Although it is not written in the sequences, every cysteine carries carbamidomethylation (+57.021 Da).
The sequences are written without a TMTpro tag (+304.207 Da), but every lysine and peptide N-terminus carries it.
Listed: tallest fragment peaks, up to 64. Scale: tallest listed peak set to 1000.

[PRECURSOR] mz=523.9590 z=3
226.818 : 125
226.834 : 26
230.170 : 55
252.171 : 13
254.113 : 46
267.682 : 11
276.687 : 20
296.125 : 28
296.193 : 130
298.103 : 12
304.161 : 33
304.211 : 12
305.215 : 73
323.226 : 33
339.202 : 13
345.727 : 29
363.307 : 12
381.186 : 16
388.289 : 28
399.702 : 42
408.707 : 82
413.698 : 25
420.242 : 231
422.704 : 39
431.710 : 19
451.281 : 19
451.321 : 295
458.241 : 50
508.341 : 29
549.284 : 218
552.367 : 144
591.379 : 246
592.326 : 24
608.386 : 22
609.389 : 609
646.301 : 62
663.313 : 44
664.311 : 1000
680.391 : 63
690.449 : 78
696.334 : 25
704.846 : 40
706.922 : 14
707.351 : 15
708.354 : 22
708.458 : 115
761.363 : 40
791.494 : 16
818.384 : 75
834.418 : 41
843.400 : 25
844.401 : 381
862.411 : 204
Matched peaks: 267.68 [y2-H2O++] | 276.69 [y2++] | 296.19 [y3-H2O++] | 305.22 [whole tag] | 345.73 [y4-H2O++] | 420.24 [b1] | 451.32 [y1] | 549.28 [b2] | 552.37 [y2] | 591.38 [y3-H2O] | 609.39 [y3] | 646.30 [b3-H2O] | 664.31 [b3] | 690.45 [y4-H2O] | 708.46 [y4] | 761.36 [b4] | 791.49 [y5-H2O] | 834.42 [a5] | 844.40 [b5-H2O] | 862.41 [b5]
Putative peptide: N[Deamidated]EDPTVGTK
Chance of being right: 99%
Modifications: deamidation on N1 | Formula: C55[13C]14H114N12[15N]4O24 | Mass error: +0.6 ppm | Matched intensity: 78% | Bond coverage: 8 of 8 | Order not fixed by the main ion series: none

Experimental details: The digestion used trypsin. Acquired on Orbitrap Fusion Lumos.